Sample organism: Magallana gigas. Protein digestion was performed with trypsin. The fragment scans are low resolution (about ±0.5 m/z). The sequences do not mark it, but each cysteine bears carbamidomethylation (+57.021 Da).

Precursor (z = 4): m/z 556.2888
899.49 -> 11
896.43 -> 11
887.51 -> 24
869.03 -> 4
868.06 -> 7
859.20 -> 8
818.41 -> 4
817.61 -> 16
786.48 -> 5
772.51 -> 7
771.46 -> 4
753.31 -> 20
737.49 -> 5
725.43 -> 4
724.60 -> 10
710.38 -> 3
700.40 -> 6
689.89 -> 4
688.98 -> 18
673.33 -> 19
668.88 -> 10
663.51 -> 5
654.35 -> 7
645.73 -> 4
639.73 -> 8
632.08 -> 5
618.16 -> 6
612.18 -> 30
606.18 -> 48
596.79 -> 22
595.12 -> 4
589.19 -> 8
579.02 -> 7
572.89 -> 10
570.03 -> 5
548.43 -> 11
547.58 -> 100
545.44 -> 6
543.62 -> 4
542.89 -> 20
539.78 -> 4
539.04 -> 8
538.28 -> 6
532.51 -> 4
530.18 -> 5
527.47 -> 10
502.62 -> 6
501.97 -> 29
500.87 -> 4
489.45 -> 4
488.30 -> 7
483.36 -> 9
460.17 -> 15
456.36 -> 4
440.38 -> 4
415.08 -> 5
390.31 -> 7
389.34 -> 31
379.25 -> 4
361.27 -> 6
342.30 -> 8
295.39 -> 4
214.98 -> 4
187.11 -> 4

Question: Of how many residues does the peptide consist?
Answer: It contains 20 residues.

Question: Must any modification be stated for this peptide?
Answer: None to report.

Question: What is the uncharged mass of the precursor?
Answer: 2221.126 Da. Working: subtract the proton mass 1.00728 from the m/z, then multiply by 4.

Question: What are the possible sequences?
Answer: VTHNEAVQHFVNAGETVTLR, probability 0.99

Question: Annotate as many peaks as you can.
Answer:
389.34	y3
390.31	y3 M+1
483.36	b13³⁺
488.30	y4
612.18	b17³⁺
688.98	b12²⁺
700.40	y6-H2O
724.60	b13²⁺
753.31	b14²⁺
817.61	b15²⁺
868.06	b16²⁺

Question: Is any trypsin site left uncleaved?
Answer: No site was missed.

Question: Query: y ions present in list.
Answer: y3 and y4.